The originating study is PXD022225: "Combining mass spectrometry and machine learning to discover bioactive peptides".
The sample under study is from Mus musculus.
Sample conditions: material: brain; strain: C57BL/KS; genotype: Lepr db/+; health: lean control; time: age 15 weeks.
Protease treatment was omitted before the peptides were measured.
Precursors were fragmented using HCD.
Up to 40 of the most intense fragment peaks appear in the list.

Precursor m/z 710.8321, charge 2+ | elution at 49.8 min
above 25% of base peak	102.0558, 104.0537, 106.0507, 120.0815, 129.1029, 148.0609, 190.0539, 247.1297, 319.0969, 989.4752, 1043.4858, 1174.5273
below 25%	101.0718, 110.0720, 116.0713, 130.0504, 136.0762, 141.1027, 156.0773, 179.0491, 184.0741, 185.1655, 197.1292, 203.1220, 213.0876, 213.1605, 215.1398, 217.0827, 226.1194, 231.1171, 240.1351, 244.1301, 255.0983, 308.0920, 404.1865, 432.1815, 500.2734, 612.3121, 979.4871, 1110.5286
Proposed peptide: (+42.01)-M(+15.99)EIPRQTEMVE
Confidence: almost certain, 99%
Close rivals: none found
Mods: acetylation on the N-terminus and oxidation on M1; Precursor mass error: +8.6 ppm; Matched intensity: 61%; Protein match: Sodium-coupled neutral amino acid transporter 3 (Slc38a3, Q9DCP2); Species: Mus musculus
Peak labels:
| m/z | ion |
|---|---|
| 101.07 | immonium Q |
| 102.06 | immonium E |
| 104.05 | immonium M |
| 130.05 | y1-18 |
| 148.06 | y1 |
| 190.05 | b1 |
| 203.12 | internal MV-28 |
| 231.12 | internal MV |
| 247.13 | y2 |
| 255.10 | b2-64 |
| 319.10 | b2 |
| 404.19 | a3 |
| 432.18 | b3 |
| 612.31 | internal PRQTE |
| 979.49 | b8-64 |
| 989.48 | y8 |
| 1043.49 | b8 |
| 1110.53 | b9-64 |
| 1174.53 | b9 |